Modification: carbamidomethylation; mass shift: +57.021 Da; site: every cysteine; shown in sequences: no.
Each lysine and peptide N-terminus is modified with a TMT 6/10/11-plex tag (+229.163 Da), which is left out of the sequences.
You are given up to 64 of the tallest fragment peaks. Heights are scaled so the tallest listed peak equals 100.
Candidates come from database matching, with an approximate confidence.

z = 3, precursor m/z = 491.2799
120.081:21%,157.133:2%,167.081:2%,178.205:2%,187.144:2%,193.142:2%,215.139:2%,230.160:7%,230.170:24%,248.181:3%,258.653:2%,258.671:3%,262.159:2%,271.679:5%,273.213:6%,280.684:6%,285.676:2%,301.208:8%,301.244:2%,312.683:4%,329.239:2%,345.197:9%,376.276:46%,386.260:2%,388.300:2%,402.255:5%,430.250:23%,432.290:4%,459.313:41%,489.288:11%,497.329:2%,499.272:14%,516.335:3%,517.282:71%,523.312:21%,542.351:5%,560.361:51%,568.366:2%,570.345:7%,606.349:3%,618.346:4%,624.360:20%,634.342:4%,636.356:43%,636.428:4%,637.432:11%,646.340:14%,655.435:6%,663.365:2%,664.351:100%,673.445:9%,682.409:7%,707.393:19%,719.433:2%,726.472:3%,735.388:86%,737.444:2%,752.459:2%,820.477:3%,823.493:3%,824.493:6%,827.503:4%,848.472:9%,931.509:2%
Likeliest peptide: AESFALTM(+15.99)K (high, 99%)
Formula: C60[13C]8H112N12[15N]2O19S
Calculated mass: 1470.8158 Da
Error: +1.4 ppm
Bonds covered: 8 of 8
Precursor neutral mass: 1470.818 Da
Order taken from the database: none
Ion assignments: imm F = 120.08; int. LT-28 = 187.14; int. LT = 215.14; y2-64^2+ = 230.16; intact tag = 230.17; y2^2+ = 262.16; a1 = 273.21; y3-64^2+ = 280.68; b1 = 301.21; y3^2+ = 312.68; y1 = 376.28; a2 = 402.26; b2 = 430.25; y2-64 = 459.31; a3 = 489.29; b3-18 = 499.27; b3 = 517.28; y2 = 523.31; y3-64 = 560.36; y3-18 = 606.35; y3 = 624.36; a4 = 636.36; b4-18 = 646.34; b4 = 664.35; y4-64 = 673.45; a5 = 707.39; y4-18 = 719.43; b5 = 735.39; y4 = 737.44; a6 = 820.48; b6 = 848.47; b7-18 = 931.51

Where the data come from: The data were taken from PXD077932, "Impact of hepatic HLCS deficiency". Organism: Mus musculus. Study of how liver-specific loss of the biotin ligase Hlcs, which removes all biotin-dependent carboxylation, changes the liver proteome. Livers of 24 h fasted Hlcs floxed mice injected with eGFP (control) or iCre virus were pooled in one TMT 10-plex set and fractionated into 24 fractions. Sample conditions: run type: fraction series; material: liver; genotype: Hlcs floxed; time: 24 h fasted; tmt mix: eGFP-injected control and iCre-injected Hlcs liver knockout; fraction: 7. Proteolytic enzyme: trypsin. Fragmentation: HCD; instrument: Orbitrap Fusion Lumos.